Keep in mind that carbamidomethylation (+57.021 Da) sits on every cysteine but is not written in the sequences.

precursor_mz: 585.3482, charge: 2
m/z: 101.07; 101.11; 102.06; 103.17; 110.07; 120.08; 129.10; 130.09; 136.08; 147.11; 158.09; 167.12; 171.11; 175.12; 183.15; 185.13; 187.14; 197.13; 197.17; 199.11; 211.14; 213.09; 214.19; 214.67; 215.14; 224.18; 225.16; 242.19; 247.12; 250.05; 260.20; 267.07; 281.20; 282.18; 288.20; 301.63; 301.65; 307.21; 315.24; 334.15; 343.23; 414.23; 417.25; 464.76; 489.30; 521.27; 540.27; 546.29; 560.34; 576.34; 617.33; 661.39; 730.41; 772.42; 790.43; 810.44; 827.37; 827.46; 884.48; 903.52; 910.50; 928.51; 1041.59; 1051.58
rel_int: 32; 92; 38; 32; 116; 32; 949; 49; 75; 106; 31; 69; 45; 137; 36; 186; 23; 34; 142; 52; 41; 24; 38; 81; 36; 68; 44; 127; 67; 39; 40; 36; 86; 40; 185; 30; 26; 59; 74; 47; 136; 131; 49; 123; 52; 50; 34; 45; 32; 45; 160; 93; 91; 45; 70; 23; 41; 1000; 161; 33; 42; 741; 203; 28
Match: KITPIAEEIR - 99%
Chemical formula: C52H92N14O16
Monoisotopic mass: 1168.6816 Da
Explained intensity: 60%
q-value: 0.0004
From protein: Apolipoprotein A-I L homeolog precursor (apoa1.L, Q7ZYS5)
Position in protein: 156-165
Residues the ladder does not order: none
Assignments:
mz,ion
101.11,a1
102.06,imm. E
158.09,y1-NH3
171.11,internal-TP-CO
175.12,y1
183.15,internal-PI-CO
185.13,internal-IA
187.14,internal-IT-CO
197.13,internal-IT-H2O
199.11,internal-TP
211.14,internal-PI
214.19,a2
215.14,internal-IT
224.18,b2-H2O
225.16,b2-NH3
242.19,b2
282.18,internal-PIA
288.20,y2
315.24,a3
343.23,b3
414.23,y7++
417.25,y3
464.76,y8++
540.27,internal-PIAEE
546.29,y4
576.34,parent-H2O++
617.33,y5
730.41,y6
810.44,y7-NH3
827.46,y7
910.50,y8-H2O
928.51,y8
1041.59,y9

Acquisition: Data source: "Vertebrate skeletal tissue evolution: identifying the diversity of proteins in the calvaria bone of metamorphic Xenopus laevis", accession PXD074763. This sample is of Xenopus laevis origin. Conditions of this sample: material: calvaria bone (frontoparietal); time: stage NF60 (metamorphic tadpole). Protease used: trypsin. The peptide ions were fragmented by HCD; the mass spectrometer was Q Exactive HF-X.